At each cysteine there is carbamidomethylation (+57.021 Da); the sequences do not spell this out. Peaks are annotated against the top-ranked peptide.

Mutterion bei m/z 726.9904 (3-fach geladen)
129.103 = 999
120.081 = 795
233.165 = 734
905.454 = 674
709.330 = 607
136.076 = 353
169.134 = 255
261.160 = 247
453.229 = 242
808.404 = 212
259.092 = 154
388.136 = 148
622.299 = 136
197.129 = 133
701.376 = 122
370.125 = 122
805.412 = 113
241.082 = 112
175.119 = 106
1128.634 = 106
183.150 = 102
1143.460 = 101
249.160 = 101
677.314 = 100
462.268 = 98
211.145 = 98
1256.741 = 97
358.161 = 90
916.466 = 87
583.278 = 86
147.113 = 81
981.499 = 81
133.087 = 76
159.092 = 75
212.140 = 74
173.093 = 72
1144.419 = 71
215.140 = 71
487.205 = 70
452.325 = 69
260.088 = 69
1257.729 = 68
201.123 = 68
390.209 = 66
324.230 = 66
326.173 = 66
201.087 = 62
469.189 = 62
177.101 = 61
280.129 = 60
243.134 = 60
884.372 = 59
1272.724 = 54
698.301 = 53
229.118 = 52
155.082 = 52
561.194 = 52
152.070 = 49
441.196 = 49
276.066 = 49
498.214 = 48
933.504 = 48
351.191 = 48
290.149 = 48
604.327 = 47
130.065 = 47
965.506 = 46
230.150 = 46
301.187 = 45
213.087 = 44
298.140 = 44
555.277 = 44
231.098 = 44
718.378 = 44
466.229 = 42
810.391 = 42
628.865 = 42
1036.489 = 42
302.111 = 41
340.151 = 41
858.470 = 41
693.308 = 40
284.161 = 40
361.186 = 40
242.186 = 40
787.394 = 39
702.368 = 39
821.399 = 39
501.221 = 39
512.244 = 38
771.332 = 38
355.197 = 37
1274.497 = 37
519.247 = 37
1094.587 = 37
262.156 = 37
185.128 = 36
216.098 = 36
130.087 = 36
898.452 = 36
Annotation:
159.092 immonium W
173.093 a2+
175.119 y1+
201.087 b2+
260.088 internal-SGD
284.161 internal-PVS
326.173 internal-PID
453.229 y8++
462.268 y4+
555.277 a6+
583.278 b6+
622.299 y5+
698.301 b7+
709.330 y6+
808.404 y7+
884.372 b8+
905.454 y8+
1036.489 y9+
1143.460 b11+
1274.497 b12+
Leading candidate: AEN(+0.98)GPIDWSGDMPVSCSLSR (confidence 95%)
Calculated monoisotopic mass: 2177.9358 Da | Explained intensity: 26% | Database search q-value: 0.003 | From protein: Serine/threonine-protein kinase TBK1 (TBK1, Q9UHD2) | Location: 252-271 | Taxon: Homo sapiens

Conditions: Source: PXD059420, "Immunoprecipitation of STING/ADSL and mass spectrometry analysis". Sample species: Homo sapiens. Sample details: strain: BT-549; material: cells; genotype: Flag-STING expression; treatment: anti-Flag immunoprecipitation. Protein digestion was performed with trypsin. For these measurements the instrument was LTQ Orbitrap Elite and fragmentation was done by HCD.